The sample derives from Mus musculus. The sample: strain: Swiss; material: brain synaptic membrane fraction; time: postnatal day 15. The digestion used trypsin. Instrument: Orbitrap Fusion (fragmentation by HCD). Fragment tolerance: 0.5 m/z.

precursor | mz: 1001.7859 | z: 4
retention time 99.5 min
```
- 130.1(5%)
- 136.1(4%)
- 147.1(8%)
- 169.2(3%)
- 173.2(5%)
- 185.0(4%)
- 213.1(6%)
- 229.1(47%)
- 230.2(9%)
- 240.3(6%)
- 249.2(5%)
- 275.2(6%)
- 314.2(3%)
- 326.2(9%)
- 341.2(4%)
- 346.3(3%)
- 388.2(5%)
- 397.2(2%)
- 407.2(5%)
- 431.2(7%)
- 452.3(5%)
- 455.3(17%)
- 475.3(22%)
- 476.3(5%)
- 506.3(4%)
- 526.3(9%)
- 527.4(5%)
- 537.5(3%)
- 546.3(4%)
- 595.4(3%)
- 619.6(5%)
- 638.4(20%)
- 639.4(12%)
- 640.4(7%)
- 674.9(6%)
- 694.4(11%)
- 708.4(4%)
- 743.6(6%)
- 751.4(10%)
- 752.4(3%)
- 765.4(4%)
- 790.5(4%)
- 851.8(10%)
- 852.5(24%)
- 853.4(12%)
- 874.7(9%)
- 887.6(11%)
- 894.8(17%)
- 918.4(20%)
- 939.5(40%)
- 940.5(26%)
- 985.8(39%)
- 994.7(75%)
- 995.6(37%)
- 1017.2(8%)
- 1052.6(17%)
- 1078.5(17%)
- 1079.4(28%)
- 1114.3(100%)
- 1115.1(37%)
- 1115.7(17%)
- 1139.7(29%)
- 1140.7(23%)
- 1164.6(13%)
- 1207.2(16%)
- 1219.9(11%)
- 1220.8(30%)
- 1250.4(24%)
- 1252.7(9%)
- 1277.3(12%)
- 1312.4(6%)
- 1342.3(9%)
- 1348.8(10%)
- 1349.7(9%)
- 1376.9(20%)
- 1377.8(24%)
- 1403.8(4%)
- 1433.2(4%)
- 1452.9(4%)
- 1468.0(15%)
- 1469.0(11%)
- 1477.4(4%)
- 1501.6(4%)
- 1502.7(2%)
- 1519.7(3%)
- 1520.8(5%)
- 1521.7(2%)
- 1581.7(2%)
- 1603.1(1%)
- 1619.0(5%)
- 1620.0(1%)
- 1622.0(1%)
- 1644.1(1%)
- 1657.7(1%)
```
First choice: LQEELERLHTVPEAQTLPAAPDLEALSLSTLYSIQK (confidence 99%)
Mods: none | Formula: C178H291N45O59 | Calculated monoisotopic mass: 4003.1154 Da | Bond coverage: 20 of 35 | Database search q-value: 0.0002 | Protein's organism: Mus musculus | Measured neutral mass: 4003.114 Da | Order not shown by the fragments: L1-L8, H9-V11, P12-Q15, T16-L17, P18-A19, P21-D22
Ion assignments: y1-NH3 130.1, immonium Y 136.1, y1 147.1, y2 275.2, y3 388.2, y4 475.3, y4 isotope 476.3, b8++ 506.3, b5-H2O 595.4, y5 638.4, b11++ 674.9, y6 751.4, y6 isotope 752.4, b23+++ 851.8, y7 852.5, y7 isotope 853.4, b15++ 887.6, b24+++ 894.8, b25+++ 918.4, y8 939.5, y8 isotope 940.5, b17-H2O++ 985.8, b17++ 994.7, y9 1052.6, b19++ 1078.5, b20++ 1114.3, y10 1139.7, y10 isotope 1140.7, b22++ 1219.9, y11 1252.7, b11 1348.8, b11 isotope 1349.7, b25++ 1376.9, y13 1452.9, b27-H2O++ 1468.0